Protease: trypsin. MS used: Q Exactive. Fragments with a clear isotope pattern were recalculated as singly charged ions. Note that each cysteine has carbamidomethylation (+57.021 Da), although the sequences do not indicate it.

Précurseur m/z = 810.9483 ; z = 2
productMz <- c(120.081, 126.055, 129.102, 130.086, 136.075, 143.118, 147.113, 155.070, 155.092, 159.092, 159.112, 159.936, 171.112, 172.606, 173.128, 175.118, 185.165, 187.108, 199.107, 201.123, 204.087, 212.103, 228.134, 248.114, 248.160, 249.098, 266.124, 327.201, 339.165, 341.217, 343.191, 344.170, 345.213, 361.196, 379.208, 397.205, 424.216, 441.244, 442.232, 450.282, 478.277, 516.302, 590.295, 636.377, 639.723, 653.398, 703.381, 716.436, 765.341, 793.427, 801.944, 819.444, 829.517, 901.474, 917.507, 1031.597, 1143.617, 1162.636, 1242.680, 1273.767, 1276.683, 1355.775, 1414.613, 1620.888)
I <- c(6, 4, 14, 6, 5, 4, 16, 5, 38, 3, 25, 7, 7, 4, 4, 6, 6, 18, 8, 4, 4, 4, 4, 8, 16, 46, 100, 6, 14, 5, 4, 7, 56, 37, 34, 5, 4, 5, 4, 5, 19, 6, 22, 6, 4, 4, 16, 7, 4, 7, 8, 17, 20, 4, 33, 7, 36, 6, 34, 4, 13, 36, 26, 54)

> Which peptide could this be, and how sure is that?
{"HQLVGGNLVIMNPTK": 0.99}

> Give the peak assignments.
129.102 (y1-H2O), 130.086 (y1-NH3), 147.113 (y1), 171.112 (int PT-CO), 199.107 (int PT), 212.103 (int NP), 228.134 (int NL), 248.114 (b2-H2O), 248.160 (y2), 249.098 (b2-NH3), 266.124 (b2), 327.201 (y3-H2O), 341.217 (int QLV), 345.213 (y3), 361.196 (b3-H2O), 379.208 (b3), 441.244 (y4-H2O), 442.232 (y4-NH3), 450.282 (a4), 478.277 (b4), 516.302 (b10 2+), 590.295 (y5), 703.381 (y6), 801.944 (prec-H2O 2+), 819.444 (b8), 1031.597 (b10), 1143.617 (y11), 1162.636 (b11), 1242.680 (y12), 1276.683 (b12), 1355.775 (y13), 1620.888 (prec)

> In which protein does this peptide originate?
Contactin-2 (CNTN2, Q02246), residues 88 to 102.

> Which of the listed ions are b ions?
b2, b3, b4, b8, b10, b11 and b12.

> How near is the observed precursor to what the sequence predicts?
The deviation from the calculated m/z of 810.9481 is +0.2 ppm.

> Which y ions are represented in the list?
y1, y2, y3, y5, y6, y11, y12 and y13.